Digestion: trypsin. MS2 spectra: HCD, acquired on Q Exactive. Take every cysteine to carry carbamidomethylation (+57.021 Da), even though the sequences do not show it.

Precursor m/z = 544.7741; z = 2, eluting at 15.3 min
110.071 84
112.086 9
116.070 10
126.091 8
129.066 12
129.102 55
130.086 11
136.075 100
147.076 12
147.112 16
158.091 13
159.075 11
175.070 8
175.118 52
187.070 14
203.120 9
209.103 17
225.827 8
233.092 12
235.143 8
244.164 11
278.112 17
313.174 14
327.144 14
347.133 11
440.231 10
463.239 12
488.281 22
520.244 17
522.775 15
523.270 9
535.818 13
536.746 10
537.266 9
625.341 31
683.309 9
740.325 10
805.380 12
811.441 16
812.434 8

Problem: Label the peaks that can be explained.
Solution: 175.118 = y1 +R; 488.281 = y4 +AIE; 625.341 = y5 +H; 313.174 = y5++; 811.441 = y7 +SV; 463.239 = y8++ +N; 278.112 = b2 +YN; 158.091 = y1-NH3; 347.133 = b3-H2O; 209.103 = internal HA; 110.071 = immonium H; 112.086 = immonium R-NH3; 136.075 = immonium Y

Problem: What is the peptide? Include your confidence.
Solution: YNSVHAIER
Posterior probability: 99%
Runners-up: none found

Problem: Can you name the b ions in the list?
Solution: b2.

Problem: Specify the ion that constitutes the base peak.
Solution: The signal at m/z 136.075 is annotated immonium Y: the immonium ion of tyrosine.

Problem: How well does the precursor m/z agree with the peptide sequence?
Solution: Theoretical m/z = 544.7778, thus error = -6.8 ppm.

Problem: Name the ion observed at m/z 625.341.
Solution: The annotation at m/z 625.341 is y5, which stands for the last 5 residues (HAIER), charge 1+.